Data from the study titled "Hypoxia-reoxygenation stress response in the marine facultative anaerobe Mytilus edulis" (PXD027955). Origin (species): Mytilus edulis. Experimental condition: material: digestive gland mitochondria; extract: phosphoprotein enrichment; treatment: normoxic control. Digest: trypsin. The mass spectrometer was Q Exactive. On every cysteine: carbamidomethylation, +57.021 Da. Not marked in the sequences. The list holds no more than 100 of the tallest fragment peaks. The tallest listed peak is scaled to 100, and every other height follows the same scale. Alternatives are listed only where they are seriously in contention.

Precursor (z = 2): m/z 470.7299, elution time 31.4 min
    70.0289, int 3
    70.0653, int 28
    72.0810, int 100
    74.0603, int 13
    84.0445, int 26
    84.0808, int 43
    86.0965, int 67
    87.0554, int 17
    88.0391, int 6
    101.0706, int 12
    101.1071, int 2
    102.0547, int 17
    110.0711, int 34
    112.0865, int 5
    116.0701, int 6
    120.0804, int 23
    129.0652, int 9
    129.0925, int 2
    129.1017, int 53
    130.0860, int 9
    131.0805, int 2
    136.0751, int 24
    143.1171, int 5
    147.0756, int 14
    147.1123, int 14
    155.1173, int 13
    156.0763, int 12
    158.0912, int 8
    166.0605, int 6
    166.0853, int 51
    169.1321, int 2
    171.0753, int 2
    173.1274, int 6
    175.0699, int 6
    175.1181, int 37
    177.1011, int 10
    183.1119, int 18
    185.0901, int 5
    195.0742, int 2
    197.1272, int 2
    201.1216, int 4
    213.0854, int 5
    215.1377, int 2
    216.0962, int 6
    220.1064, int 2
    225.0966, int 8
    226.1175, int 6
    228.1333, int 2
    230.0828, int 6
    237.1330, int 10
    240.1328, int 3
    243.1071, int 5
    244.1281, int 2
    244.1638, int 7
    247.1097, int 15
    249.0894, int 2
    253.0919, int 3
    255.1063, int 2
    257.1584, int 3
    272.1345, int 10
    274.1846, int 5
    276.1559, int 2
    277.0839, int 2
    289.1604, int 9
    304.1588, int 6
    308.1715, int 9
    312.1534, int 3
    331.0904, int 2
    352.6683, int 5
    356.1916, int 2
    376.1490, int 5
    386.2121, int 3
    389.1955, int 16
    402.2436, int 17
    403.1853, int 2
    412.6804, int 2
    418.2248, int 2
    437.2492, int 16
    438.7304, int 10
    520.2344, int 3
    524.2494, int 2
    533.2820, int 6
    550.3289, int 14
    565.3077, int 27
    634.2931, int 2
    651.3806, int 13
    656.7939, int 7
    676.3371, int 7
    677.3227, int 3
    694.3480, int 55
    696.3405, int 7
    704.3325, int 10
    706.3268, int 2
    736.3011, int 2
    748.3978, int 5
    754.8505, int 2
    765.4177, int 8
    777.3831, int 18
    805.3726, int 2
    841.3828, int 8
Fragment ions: 175.1181 [y1]; 289.1604 [y2]; 402.2436 [y3]; 565.3077 [y4]; 694.3480 [y5]; 841.3828 [y6]; 247.1097 [b2]; 376.1490 [b3]; 158.0912 [y1-NH3]; 272.1345 [y2-NH3]; 676.3371 [y5-H2O]; 677.3227 [y5-NH3]; 777.3831 [y6-CH4SO]; 412.6804 [y6-NH3^2]; 183.1119 [b2-CH4SO]; 312.1534 [b3-CH4SO]; 634.2931 [b5-H2O]; 438.7304 [precursor-CH4SO^2]; 520.2344 [int(EYIN)]; 72.0810 [imm(V)]; 84.0445 [imm(E-H2O)]; 86.0965 [imm(L/I)]; 87.0554 [imm(N)]; 102.0547 [imm(E)]; 112.0865 [imm(R-NH3)]; 136.0751 [imm(Y)]
What it could be: {"VM[Oxidation]EYINR": 0.99}
Mods: oxidation on M2; Calculated mass: 939.4484 Da; Precursor mass error: -3.4 ppm; Bonds covered: 6 of 6; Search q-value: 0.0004